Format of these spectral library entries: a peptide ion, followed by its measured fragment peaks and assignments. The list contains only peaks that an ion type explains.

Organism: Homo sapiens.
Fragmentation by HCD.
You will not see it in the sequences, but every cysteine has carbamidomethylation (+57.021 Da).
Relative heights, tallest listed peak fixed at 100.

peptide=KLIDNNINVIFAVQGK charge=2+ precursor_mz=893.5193
    mz: 120.083, int: 40 <Imm-F>
    mz: 129.104, int: 100 <y1-H2O>
    mz: 147.115, int: 33 <y1>
    mz: 186.126, int: 36 <y2-H2O>
    mz: 204.137, int: 67 <y2>
    mz: 214.121, int: 25 <internal-NV>
    mz: 314.185, int: 47 <y3-H2O>
    mz: 315.170, int: 90 <y3-NH3>
    mz: 332.197, int: 95 <y3>
    mz: 355.275, int: 25 <b3>
    mz: 431.267, int: 61 <y4>
    mz: 470.302, int: 38 <b4>
    mz: 502.305, int: 59 <y5>
    mz: 649.377, int: 82 <y6>
    mz: 762.461, int: 64 <y7>
    mz: 811.477, int: 24 <b7>
    mz: 975.571, int: 59 <y9>
    mz: 1024.589, int: 54 <b9>
    mz: 1137.678, int: 39 <b10>
    mz: 1316.741, int: 25 <y12>
    mz: 1355.777, int: 26 <b12>
    mz: 1431.785, int: 28 <y13>
    mz: 1432.785, int: 30 <y13 isotope>
Chance of being right: 99%

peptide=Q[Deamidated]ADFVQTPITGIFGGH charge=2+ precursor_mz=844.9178
    mz: 120.081, int: 87 <Imm-F>
    mz: 156.077, int: 9 <y1>
    mz: 173.093, int: 54 <a2>
    mz: 230.114, int: 11 <internal-QT>
    mz: 263.105, int: 10 <internal-DF>
    mz: 298.104, int: 16 <b3-H2O>
    mz: 316.115, int: 13 <b3>
    mz: 417.182, int: 62 <y4>
    mz: 435.191, int: 9 <a4>
    mz: 445.173, int: 32 <b4-H2O>
    mz: 463.184, int: 13 <b4>
    mz: 544.243, int: 14 <b5-H2O>
    mz: 562.256, int: 12 <b5>
    mz: 587.297, int: 13 <y6>
    mz: 688.347, int: 16 <y7>
    mz: 773.343, int: 26 <b7-H2O>
    mz: 791.362, int: 9 <b7>
    mz: 898.480, int: 100 <y9>
    mz: 999.517, int: 52 <y10>
    mz: 1110.558, int: 66 <y11-NH3>
    mz: 1127.601, int: 12 <y11>
    mz: 1226.647, int: 22 <y12>
Chance of being right: 99%

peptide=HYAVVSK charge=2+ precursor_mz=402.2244
    mz: 110.072, int: 100 <Imm-H>
    mz: 129.103, int: 51 <y1-H2O>
    mz: 130.087, int: 40 <y1-NH3>
    mz: 136.076, int: 4 <Imm-Y>
    mz: 147.113, int: 44 <y1>
    mz: 171.113, int: 6 <internal-AV>
    mz: 216.135, int: 26 <y2-H2O>
    mz: 234.145, int: 62 <y2>
    mz: 235.109, int: 17 <internal-YA>
    mz: 273.135, int: 44 <a2>
    mz: 301.131, int: 62 <b2>
    mz: 333.214, int: 20 <y3>
    mz: 334.176, int: 20 <internal-YAV>
    mz: 354.156, int: 33 <b3-H2O>
    mz: 372.167, int: 35 <b3>
    mz: 432.284, int: 5 <y4>
    mz: 443.241, int: 13 <a4>
    mz: 471.236, int: 54 <b4>
    mz: 503.321, int: 30 <y5>
    mz: 542.310, int: 8 <a5>
    mz: 570.306, int: 23 <b5>
    mz: 666.380, int: 39 <y6>
Chance of being right: 99%

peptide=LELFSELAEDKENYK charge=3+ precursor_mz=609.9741
    mz: 102.055, int: 18 <Imm-E>
    mz: 120.081, int: 55 <Imm-F>
    mz: 129.102, int: 33 <y1-H2O>
    mz: 130.087, int: 16 <y1-NH3>
    mz: 136.076, int: 20 <Imm-Y>
    mz: 147.113, int: 24 <y1>
    mz: 189.088, int: 7 <internal-SE-CO>
    mz: 215.139, int: 100 <a2>
    mz: 217.080, int: 18 <internal-SE>
    mz: 233.165, int: 34 <internal-LF-CO>
    mz: 235.108, int: 8 <internal-FS>
    mz: 243.134, int: 82 <b2>
    mz: 261.159, int: 14 <internal-LF>
    mz: 310.177, int: 7 <y2>
    mz: 330.164, int: 13 <internal-SEL>
    mz: 346.140, int: 11 <internal-FSE-H2O>
    mz: 348.192, int: 11 <internal-LFS>
    mz: 364.149, int: 8 <internal-FSE>
    mz: 372.188, int: 8 <internal-KEN>
    mz: 424.219, int: 9 <y3>
    mz: 553.266, int: 7 <y4>
    mz: 555.280, int: 10 <y9^2+>
    mz: 663.314, int: 18 <y11^2+>
    mz: 681.357, int: 13 <y5>
    mz: 736.850, int: 11 <y12^2+>
    mz: 796.382, int: 10 <y6>
    mz: 925.426, int: 15 <y7>
    mz: 996.464, int: 30 <y8>
    mz: 1109.550, int: 12 <y9>
    mz: 1325.617, int: 11 <y11>
Chance of being right: 99%